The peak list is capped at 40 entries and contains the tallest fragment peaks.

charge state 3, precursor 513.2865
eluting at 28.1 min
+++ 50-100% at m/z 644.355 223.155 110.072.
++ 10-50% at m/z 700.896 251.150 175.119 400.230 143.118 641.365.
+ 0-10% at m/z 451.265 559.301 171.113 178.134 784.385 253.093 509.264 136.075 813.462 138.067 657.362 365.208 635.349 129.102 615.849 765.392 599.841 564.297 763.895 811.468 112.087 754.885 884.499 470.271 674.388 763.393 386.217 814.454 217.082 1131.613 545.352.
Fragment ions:
y1 175.119
y4 545.352
y5 674.388
y8^2 451.265
y10^2 559.301
y11^2 615.849
y12^2 644.355
y13^2 700.896
b2 251.150
b8 765.392
y5-NH3 657.362
y7-NH3 813.462
y8-NH3 884.499
y12-H2O^2 635.349
a2 223.155
int IG-CO 143.118
int IG 171.113
int SE 217.082
Imm-H 110.072
Imm-R-NH3 112.087
Rank 1: HIGLSEAGVETIRR
Confidence: 0.99
PTMs: none
Molecular formula: C65H112N22O21
Bond coverage: 9 of 13
Protein match: Aldo-keto reductase [NADP+] (FRAAL2956, Q0RLK4)

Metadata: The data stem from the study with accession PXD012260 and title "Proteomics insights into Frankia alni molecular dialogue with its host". The sample originates from Frankia alni ACN14a. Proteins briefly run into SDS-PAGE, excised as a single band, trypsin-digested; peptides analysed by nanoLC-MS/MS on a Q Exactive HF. Sample details: strain: ACN14a. The proteins underwent trypsin digestion.